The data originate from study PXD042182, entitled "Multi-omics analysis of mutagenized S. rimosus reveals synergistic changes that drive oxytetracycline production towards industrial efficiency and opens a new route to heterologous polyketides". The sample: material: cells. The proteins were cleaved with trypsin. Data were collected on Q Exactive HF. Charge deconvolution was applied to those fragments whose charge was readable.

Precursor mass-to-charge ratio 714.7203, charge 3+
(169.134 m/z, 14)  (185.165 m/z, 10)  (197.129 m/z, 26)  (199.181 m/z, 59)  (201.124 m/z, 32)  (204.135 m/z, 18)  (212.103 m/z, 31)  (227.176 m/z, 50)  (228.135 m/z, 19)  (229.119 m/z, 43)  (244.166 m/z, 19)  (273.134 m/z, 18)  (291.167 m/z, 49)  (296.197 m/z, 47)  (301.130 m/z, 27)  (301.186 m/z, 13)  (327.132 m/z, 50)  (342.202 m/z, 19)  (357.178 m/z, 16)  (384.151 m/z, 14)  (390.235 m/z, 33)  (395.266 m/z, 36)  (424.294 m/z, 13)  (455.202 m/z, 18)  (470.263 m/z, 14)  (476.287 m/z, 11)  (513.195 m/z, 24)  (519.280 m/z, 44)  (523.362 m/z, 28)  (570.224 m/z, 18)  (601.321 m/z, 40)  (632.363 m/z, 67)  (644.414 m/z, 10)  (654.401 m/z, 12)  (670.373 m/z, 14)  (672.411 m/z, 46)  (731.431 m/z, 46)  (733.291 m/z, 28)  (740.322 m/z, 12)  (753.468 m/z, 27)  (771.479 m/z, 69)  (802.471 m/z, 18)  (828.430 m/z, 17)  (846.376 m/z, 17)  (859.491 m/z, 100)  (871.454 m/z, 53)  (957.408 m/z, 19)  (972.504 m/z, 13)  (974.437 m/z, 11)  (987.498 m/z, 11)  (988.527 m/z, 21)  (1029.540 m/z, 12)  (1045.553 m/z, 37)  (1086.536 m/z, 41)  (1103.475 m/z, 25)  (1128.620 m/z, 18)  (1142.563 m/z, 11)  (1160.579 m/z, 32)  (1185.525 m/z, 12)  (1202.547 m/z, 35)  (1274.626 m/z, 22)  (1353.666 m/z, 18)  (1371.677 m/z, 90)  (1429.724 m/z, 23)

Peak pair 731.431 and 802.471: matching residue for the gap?
The match is alanine (A): gap 71.040, residue mass 71.037.

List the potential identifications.
FTKPVVVPNDGEGAVIEVSGK
Confidence: almost certain

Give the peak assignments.
169.13 is int PV-CO; 197.13 is int PV; 201.12 is int EV-CO; 204.14 is y2; 212.10 is int PN; 228.14 is int GAV; 229.12 is int EV; 291.17 is y3; 296.20 is int PVV; 327.13 is int PND; 342.20 is int VIE; 357.18 is int EGAV; 384.15 is int PNDG; 390.24 is y4; 395.27 is int PVVV; 424.29 is int KPVV; 513.20 is int PNDGE; 519.28 is y5; 632.36 is y6; 644.41 is a6; 654.40 is b6-H2O; 672.41 is b6; 731.43 is y7; 753.47 is b7-H2O; 771.48 is b7; 802.47 is y8; 859.49 is y9; 988.53 is y10; 1045.55 is y11; 1142.56 is y12-H2O; 1160.58 is y12; 1274.63 is y13; 1353.67 is y14-H2O; 1371.68 is y14

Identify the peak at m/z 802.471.
m/z 802.471 is labelled y8, which refers to the last 8 residues (AVIEVSGK), charge 1+.

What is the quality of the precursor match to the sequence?
Calculation gives m/z 714.7196, hence an error of +1.0 ppm.

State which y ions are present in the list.
y2, y3, y4, y5, y6, y7, y8, y9, y10, y11, y12, y13 and y14.